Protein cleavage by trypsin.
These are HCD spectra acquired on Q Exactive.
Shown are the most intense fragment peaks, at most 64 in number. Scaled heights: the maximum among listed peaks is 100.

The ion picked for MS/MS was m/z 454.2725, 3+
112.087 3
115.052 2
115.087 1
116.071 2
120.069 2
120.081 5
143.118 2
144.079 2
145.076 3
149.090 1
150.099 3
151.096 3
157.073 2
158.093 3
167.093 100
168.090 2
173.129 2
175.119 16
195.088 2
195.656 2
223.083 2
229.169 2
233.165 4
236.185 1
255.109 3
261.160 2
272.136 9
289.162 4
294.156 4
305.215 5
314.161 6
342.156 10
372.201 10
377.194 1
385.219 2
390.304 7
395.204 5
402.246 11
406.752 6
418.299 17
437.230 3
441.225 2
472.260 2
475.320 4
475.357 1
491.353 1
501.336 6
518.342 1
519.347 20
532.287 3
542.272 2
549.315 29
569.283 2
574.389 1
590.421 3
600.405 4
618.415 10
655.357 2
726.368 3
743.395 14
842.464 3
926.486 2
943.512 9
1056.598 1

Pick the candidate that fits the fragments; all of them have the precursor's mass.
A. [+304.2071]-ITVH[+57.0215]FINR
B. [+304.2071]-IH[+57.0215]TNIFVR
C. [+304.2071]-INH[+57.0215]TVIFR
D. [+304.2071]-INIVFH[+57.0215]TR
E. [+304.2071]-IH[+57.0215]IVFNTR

A; [+304.2071]-ITVH[+57.0215]FINR.

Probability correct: 90%
Marked peaks:
ion	m/z
imm(R-NH3)	112.087
imm(F)	120.081
y(1)-NH3	158.093
y(1)	175.119
FI-CO internal	233.165
FI internal	261.160
y(2)-NH3	272.136
y(2)	289.162
VH[+57.0215] internal	294.156
cleaved tag	305.215
H[+57.0215]F-CO internal	314.161
H[+57.0215]F internal	342.156
y(5) 2+	372.201
TVH[+57.0215]-H2O internal	377.194
y(3)-NH3	385.219
a(1)	390.304
TVH[+57.0215] internal	395.204
y(3)	402.246
b(4) 2+	406.752
b(1)	418.299
VH[+57.0215]F internal	441.225
y(7) 2+	472.260
a(2)	491.353
b(2)-H2O	501.336
b(2)	519.347
y(4)-NH3	532.287
TVH[+57.0215]F internal	542.272
y(4)	549.315
H[+57.0215]FIN internal	569.283
a(3)	590.421
b(3)-H2O	600.405
b(3)	618.415
y(5)-NH3	726.368
y(5)	743.395
y(6)	842.464
y(7)-NH3	926.486
y(7)	943.512